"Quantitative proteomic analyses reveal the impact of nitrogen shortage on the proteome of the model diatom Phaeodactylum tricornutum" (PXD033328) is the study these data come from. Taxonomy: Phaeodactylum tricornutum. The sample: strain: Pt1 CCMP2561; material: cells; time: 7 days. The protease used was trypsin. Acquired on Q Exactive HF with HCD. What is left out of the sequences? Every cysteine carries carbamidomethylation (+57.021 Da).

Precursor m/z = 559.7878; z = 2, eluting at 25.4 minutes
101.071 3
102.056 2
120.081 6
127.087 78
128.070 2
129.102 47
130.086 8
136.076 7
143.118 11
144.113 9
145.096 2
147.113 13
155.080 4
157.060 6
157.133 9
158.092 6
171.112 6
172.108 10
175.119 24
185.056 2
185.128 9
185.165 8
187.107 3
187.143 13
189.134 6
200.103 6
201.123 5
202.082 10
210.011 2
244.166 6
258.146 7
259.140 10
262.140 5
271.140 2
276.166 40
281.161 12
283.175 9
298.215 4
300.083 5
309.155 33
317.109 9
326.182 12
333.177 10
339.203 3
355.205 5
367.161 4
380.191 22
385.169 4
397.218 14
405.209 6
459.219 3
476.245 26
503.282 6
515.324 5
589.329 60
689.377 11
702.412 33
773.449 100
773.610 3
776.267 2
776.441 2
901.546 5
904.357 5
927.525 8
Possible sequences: {"SNDLSVAVADK": "90%"}
Monoisotopic mass: 1117.5615 Da
Error: -0.4 ppm
Intensity explained: 15%
Cleavages seen: 7 of 10
Taxon: Phaeodactylum tricornutum
Residues whose order the peaks leave open: S1-N2, S5-V6, A7-V8
Annotation:
mz,ion
129.10,y1-18
130.09,y1-17
147.11,y1
185.06,b2-17
202.08,b2
262.14,y2
300.08,b3-17
317.11,b3
333.18,y3
503.28,y5
689.38,y7